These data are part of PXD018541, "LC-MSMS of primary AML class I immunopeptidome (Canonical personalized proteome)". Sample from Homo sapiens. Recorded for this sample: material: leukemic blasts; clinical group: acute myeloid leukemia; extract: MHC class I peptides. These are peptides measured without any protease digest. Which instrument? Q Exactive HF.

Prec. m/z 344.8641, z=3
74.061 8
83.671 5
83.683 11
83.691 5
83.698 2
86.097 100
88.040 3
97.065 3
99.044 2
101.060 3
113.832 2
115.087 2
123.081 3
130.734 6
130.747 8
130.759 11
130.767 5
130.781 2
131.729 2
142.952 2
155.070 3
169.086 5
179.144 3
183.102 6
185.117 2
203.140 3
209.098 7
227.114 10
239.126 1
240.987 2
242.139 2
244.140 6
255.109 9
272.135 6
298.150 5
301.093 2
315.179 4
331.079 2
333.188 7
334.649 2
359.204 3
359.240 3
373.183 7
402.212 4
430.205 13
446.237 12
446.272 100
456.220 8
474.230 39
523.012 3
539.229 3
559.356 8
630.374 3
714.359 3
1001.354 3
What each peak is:
86.097 → immonium L/I
446.272 → y4
474.230 → b4
446.237 → a4
255.109 → b2-NH3
456.220 → b4-H2O
74.061 → immonium T
559.356 → y5
373.183 → b3
272.135 → b2
244.140 → a2
315.179 → internal-SRA
88.040 → a1
203.140 → y2
359.240 → y3
359.204 → internal-RTT
Best match: DRTTISRAL
Posterior probability: 99%
PTMs: none
Molecular formula: C42H77N15O15
Theoretical neutral mass: 1031.5724 Da
Cleavages seen: 6 of 8
Precursor neutral mass: 1031.570 Da
Order not fixed by the main ion series: D1-R2, A8-L9